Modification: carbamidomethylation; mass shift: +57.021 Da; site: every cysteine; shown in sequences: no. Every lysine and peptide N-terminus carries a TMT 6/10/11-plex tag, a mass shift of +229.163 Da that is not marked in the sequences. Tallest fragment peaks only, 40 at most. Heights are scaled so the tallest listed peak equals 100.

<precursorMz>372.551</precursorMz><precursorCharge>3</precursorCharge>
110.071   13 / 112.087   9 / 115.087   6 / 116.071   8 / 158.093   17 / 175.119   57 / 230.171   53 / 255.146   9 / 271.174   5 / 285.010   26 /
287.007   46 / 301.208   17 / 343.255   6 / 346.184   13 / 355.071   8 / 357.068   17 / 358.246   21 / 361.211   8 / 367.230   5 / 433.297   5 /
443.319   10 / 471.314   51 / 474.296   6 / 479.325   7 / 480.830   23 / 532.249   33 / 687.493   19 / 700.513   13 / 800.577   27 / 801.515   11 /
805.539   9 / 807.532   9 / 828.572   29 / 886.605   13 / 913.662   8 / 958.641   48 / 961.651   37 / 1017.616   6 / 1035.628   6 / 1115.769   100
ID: AAVLGENGR [fairly high]
Matched intensity: 32%
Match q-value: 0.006
Organism: Homo sapiens
Neutral mass: 1114.631 Da
Explained peaks:
ion	m/z
Imm-R-NH3	112.087
y1-NH3+	158.093
y1+	175.119
intact tag	230.171
b1+	301.208
y3+	346.184
a3+	443.319
b3+	471.314
y5+	532.249

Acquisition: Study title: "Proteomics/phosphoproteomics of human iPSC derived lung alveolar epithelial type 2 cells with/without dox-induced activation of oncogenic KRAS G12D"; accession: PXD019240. Sample origin: Homo sapiens. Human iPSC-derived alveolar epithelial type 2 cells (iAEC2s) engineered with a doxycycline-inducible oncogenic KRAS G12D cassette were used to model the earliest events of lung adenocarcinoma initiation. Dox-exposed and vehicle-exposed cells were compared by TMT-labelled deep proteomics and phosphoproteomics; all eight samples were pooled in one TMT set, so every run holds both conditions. Sample details: strain: iPSC line with NKX2-1 GFP and SFTPC tdTomato reporters; material: iPSC-derived alveolar epithelial type 2 cells; genotype: doxycycline-inducible KRAS G12D in AAVS1; extract: whole proteome; tmt mix: doxycycline vs vehicle. Protease used: trypsin. These spectra were measured on Q Exactive HF-X. These are deconvoluted peaks, so an ion of higher charge, the precursor included, can appear at its 1+ m/z.